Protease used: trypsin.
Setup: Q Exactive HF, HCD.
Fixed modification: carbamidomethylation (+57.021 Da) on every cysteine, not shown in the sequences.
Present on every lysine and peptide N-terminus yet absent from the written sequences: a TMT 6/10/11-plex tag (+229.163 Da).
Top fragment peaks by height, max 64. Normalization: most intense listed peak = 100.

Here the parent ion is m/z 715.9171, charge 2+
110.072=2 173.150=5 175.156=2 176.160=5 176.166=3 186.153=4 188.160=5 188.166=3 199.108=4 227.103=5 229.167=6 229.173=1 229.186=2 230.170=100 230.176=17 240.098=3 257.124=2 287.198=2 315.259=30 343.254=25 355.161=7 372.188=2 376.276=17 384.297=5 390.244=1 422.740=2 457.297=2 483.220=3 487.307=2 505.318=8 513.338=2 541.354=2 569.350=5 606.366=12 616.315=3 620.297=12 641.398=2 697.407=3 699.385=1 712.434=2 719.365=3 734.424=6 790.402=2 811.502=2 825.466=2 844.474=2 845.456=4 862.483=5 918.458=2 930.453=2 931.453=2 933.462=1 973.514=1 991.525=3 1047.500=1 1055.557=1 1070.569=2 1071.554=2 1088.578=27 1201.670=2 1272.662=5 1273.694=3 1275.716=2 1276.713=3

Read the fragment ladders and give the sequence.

With a charge of 2+, the precursor at m/z 715.9171 amounts to 1429.820 Da as a neutral molecule.

Start at 19.018 (water plus a proton) and follow the y series from the C-terminus:
y1 376.276: +357.258 = K(+229.16)
y2 505.318: +129.042 = E
y3 606.366: +101.048 = T
y4 734.424: +128.058 = Q
y5 862.483: +128.059 = Q
y6 991.525: +129.042 = E
y7 1088.578: +97.053 = P
Step from the last y ion to MH+: 342.25 = L/I with the terminal +229.16

Here is the b series, read from the N-terminus and starting from a proton (1.007):
b1 343.254: +342.247 = L/I with the terminal +229.16
b3 569.350: +226.096 = a gap consistent with E + P
b4 697.407: +128.057 = Q
b5 825.466: +128.059 = Q
b7 1055.557: +230.091 = a gap consistent with E + T, or M + V
The gap from the last b ion to the whole peptide (MH+, less water) is 357.26, which corresponds to K(+229.16)

The spectrum is assigned to LPEQQTEK, calculated mass 1429.818 Da. Caveat: nothing in these steps tells L from I.

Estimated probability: 99%
Explained peaks: intact tag = 230.170, a1 = 315.259, b1 = 343.254, int. PEQ = 355.161, y1 = 376.276, y5-H2O^2 = 422.740, int. PEQQ = 483.220, y2-H2O = 487.307, y2 = 505.318, a3 = 541.354, b3 = 569.350, y3 = 606.366, b4 = 697.407, y4 = 734.424, b5 = 825.466, y5-H2O = 844.474, y5-NH3 = 845.456, y5 = 862.483, y6-H2O = 973.514, y6 = 991.525, b7 = 1055.557, y7-H2O = 1070.569, y7-NH3 = 1071.554, y7 = 1088.578